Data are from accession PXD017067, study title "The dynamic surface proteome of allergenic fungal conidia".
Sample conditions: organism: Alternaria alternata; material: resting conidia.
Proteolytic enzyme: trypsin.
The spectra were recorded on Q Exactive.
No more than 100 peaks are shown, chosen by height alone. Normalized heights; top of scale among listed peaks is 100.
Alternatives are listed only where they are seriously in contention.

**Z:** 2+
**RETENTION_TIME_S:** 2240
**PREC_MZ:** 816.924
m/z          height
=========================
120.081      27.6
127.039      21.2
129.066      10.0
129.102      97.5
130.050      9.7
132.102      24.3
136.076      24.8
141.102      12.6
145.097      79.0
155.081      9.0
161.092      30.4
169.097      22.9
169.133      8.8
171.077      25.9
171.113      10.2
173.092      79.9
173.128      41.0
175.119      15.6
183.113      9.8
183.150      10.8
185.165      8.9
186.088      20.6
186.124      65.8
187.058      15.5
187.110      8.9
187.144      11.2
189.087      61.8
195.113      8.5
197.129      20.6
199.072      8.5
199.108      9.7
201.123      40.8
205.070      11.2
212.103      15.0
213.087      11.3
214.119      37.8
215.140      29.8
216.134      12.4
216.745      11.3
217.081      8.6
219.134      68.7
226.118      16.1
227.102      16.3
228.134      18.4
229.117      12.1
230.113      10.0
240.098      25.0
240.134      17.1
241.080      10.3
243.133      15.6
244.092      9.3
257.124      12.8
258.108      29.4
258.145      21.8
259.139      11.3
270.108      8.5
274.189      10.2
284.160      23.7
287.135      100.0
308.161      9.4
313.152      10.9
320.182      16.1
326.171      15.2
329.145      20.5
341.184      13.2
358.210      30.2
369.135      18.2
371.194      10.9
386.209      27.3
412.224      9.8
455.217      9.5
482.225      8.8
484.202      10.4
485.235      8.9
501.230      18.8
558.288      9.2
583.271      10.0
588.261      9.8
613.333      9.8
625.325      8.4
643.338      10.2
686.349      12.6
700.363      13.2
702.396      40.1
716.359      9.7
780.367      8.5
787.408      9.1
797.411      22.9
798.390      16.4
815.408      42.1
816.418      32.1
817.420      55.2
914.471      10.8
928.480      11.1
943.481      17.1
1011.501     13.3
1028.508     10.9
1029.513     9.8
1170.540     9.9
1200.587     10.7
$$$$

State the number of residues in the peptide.
Its length is 15 residues.

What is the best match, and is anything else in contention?
TANVDSKVQQELTSL, probability 99%

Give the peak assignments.
y1: 132.102
y2: 219.134
y3: 320.182
b2: 173.092
b3: 287.135
b5: 501.230
b6: 588.261
b7: 716.359
b9: 943.481
b11: 1200.587
y2-H2O: 201.123
b2-H2O: 155.081
b3-NH3: 270.108
b5-NH3: 484.202
b8-H2O: 797.411
a2: 145.097
a3: 259.139
internal-NVD: 329.145
internal-QEL: 371.194
internal-VQQE: 485.235